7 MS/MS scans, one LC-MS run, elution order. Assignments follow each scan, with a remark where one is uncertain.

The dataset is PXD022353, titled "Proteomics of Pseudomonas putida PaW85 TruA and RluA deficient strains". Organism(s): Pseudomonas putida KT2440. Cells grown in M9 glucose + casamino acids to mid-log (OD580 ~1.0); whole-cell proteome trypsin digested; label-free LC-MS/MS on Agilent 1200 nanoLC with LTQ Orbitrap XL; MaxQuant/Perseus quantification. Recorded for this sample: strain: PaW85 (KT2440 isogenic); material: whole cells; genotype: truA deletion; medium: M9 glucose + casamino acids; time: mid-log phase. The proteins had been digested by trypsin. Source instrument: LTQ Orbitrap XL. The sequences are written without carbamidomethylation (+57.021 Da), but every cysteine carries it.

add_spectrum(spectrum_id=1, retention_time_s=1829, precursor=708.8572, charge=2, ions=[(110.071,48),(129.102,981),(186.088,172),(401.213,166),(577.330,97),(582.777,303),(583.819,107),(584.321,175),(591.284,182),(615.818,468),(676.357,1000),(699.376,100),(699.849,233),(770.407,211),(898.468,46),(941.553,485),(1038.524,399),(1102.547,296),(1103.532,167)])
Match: GQKGM[+15.9949]QAAQVRPE as its M+1 isotope
Est. probability: 0.99
Not ruled out: none in contention
Protein: Nucleic acid cold-shock chaperone (cspA-II, Q88K29) | Species: Pseudomonas putida | Neutral mass: 1415.700 Da (M+1 peak)
Peak annotations: {"b2": 186.088, "y3": 401.213, "y11-CH4SO^2": 583.819, "y11-CH4SO^2+i": 584.321, "y11^2": 615.818, "prec-CH4SO^2": 676.357, "y6": 699.376, "prec-NH3^2": 699.849, "y7": 770.407, "y8": 898.468, "y10-CH4SO": 1038.524, "y10": 1102.547}

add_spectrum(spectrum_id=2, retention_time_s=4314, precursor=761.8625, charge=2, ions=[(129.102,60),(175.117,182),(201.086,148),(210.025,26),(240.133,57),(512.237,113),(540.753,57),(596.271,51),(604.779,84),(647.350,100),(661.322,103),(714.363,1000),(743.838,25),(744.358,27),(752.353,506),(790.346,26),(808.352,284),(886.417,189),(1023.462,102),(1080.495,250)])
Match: EALQGHGDPQQWR as its M+1 isotope
Est. probability: 0.99
Not ruled out: none in contention
Protein: Outer-membrane lipoprotein LolB (lolB, Q88PX4) | Species: Pseudomonas putida | Neutral mass: 1521.710 Da (M+1 peak)
Peak annotations: {"y1": 175.117, "b2": 201.086, "y8^2": 512.237, "y9^2": 540.753, "y10-NH3^2": 596.271, "y10^2": 604.779, "y11^2": 661.322, "y5": 714.363, "prec-H2O^2": 752.353, "b8-H2O": 790.346, "b8": 808.352, "y7": 886.417, "y8": 1023.462, "y9": 1080.495}

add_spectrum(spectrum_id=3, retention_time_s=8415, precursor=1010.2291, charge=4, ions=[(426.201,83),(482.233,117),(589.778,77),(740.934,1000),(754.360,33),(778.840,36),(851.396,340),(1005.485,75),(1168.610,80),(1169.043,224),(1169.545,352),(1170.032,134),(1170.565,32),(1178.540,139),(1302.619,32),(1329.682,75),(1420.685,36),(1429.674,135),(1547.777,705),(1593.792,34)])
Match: EYTTQEHLVSLHSFALTSSREDAPSAPTEPNASPAHAS as its M+2 isotope
Est. probability: 0.60
Not ruled out: none in contention
Neutral mass: 4036.887 Da (M+2 peak)
Peak annotations: {"y9^2": 426.201, "y5": 482.233, "y12^2": 589.778, "y9": 851.396, "y12": 1178.540, "b12-H2O": 1420.685, "b26^2": 1429.674}

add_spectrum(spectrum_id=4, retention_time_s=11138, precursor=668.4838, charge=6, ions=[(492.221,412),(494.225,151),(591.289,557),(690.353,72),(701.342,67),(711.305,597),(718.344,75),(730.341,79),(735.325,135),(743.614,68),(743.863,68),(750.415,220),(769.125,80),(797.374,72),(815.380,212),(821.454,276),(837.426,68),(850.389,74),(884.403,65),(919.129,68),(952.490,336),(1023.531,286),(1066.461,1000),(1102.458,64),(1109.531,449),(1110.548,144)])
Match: AGVMLEDGPAKFTDIQKAPGGEGFNHWYHCVVMEGR as its M+2 isotope
Est. probability: 0.60
Not ruled out: none in contention
Neutral mass: 4004.859 Da (M+2 peak)
Peak annotations: {"y4": 492.221, "y8^2": 494.225, "y5": 591.289, "y6": 690.353, "y18^3": 711.305, "y7": 850.389, "y18^2": 1066.461}

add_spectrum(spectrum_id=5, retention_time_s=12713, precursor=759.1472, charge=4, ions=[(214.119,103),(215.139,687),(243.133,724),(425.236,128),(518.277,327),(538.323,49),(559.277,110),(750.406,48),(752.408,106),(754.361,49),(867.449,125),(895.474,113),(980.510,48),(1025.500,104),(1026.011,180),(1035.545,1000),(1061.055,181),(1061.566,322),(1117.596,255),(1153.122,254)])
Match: LEAGDEIAISALEHHANLLPWQQLAHR as its M+1 isotope
Est. probability: 0.60
Not ruled out: none in contention
Neutral mass: 3032.560 Da (M+1 peak)
Peak annotations: {"a2": 215.139, "b2": 243.133, "y8^2": 518.277, "y6": 752.408, "y8": 1035.545, "y18^2": 1061.055, "y18^2+i": 1061.566, "y19^2": 1117.596, "y20^2": 1153.122}

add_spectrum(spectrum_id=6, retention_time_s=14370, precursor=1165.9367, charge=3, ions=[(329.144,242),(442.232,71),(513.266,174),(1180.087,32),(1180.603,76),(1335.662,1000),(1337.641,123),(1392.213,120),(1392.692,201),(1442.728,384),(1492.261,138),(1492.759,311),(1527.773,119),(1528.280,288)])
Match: DNVLAVTIPVDGSYNPDRPNM[+15.9949]LLPMTLGPITR
Est. probability: 0.40
Not ruled out: DNVLAVTLPVDSSYNPDRPNMLLPMSLGPITR - 0.20
The evidence is split between these peptides.
Neutral mass: 3494.788 Da
Peak annotations (top candidate): {"b3": 329.144, "b4": 442.232, "b5": 513.266, "y21^2": 1180.087, "y24^2": 1335.662, "y25^2": 1392.213, "y26^2": 1442.728, "y27^2": 1492.261, "y27^2+i": 1492.759, "y28^2": 1527.773, "y28^2+i": 1528.280}

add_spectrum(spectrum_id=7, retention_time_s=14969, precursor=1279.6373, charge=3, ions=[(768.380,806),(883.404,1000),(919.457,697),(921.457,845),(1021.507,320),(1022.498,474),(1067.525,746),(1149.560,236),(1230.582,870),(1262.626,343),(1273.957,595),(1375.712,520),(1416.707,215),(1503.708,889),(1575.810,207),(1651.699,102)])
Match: TQVVVDQMREYLLKDEADTVSSVFTVN[+0.9840]GFNFAGR
Est. probability: 0.60
Not ruled out: none in contention
Neutral mass: 3835.890 Da
Peak annotations: {"y7": 768.380, "y8": 883.404, "b18^2": 1067.525, "y11": 1230.582, "prec-NH3^3": 1273.957, "y13": 1416.707, "y14": 1503.708, "b13": 1575.810}